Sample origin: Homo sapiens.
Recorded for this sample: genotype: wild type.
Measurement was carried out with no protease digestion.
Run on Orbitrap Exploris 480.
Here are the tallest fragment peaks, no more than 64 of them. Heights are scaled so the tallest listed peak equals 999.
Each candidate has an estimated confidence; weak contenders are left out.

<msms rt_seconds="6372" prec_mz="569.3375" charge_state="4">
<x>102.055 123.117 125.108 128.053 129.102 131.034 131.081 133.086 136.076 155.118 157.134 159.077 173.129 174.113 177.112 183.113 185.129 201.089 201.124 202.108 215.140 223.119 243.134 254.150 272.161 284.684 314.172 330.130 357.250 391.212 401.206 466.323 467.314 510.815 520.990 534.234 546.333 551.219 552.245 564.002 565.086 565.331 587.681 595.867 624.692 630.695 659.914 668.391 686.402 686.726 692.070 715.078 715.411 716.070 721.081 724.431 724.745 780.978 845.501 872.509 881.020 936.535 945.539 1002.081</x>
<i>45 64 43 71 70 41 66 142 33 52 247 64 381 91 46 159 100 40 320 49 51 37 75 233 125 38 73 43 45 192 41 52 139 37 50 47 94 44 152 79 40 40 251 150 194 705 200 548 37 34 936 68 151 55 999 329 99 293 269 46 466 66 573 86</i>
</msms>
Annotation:
510.815 → y8²⁺
546.333 → y9²⁺ +A
595.867 → y10²⁺ +V
659.914 → y11²⁺ +K
724.431 → y12²⁺ +E
780.978 → y13²⁺ +L
520.990 → y13³⁺
845.501 → y14²⁺ +E
564.002 → y14³⁺
881.020 → y15²⁺ +A
587.681 → y15³⁺
945.539 → y16²⁺ +E
630.695 → y16³⁺
1002.081 → y17²⁺ +I
668.391 → y17³⁺
692.070 → y18³⁺ +A
721.081 → y19³⁺ +S
201.124 → b2 +LS
272.161 → b3 +A
872.509 → y15-NH3²⁺
936.535 → y16-H2O²⁺
183.113 → b2-H2O
254.150 → b3-H2O
173.129 → a2
131.081 → SA-CO internal
157.134 → AI-CO internal
159.077 → SA internal
185.129 → AI internal
201.089 → EA internal
215.140 → IE-CO internal
243.134 → IE internal
314.172 → AIE internal
330.130 → EAE internal
401.206 → SAIE internal
102.055 → immonium E
Top candidate: LSAIEAELEKVAHQLQALRR-[-0.9840] (almost certain)
Matched intensity: 79%
Bond coverage: 12 of 19
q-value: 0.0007
Protein match: Chromogranin-A (CHGA, P10645)
Taxon: Homo sapiens